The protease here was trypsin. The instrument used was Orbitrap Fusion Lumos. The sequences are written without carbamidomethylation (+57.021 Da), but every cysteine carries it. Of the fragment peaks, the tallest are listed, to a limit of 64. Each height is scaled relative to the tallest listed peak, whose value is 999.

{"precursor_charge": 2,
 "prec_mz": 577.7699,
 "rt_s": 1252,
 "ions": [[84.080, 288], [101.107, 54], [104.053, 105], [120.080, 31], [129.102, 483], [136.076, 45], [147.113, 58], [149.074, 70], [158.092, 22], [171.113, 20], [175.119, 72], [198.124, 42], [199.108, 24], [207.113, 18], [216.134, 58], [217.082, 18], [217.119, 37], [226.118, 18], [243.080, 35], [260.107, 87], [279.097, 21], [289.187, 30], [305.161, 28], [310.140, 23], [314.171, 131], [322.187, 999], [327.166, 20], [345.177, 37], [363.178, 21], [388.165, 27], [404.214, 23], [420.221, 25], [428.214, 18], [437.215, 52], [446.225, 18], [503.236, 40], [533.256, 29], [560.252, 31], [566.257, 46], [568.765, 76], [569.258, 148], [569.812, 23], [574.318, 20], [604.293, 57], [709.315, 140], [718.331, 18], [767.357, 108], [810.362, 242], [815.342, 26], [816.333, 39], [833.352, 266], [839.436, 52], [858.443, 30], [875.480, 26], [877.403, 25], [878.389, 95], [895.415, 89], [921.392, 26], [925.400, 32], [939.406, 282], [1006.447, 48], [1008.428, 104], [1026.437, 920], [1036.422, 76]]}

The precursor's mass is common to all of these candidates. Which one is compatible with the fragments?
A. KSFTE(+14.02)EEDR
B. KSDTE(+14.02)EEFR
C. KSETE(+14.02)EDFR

Answer: C (KSETE(+14.02)EDFR). The b and y ion matches total 4 for A, 6 for B and 13 for C.

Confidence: probable, 85%
Matched peaks: 322.187 (y2), 1026.437 (y8), 84.080 (immonium K-NH3), 939.406 (y7), 833.352 (b7), 810.362 (y6), 569.258 (prec-NH3++), 709.315 (y5), 1008.428 (y8-H2O), 568.765 (prec-H2O++), 175.119 (y1), 216.134 (b2), 101.107 (a1), 437.215 (y3), 566.257 (y4), 198.124 (b2-H2O), 816.333 (b7-NH3), 345.177 (b3), 120.080 (immonium F), 305.161 (y2-NH3), 815.342 (b7-H2O), 921.392 (y7-H2O), 199.108 (b2-NH3), 158.092 (y1-NH3), 327.166 (b3-H2O), 718.331 (b6), 217.082 (int. SE), 428.214 (b4-H2O), 446.225 (b4)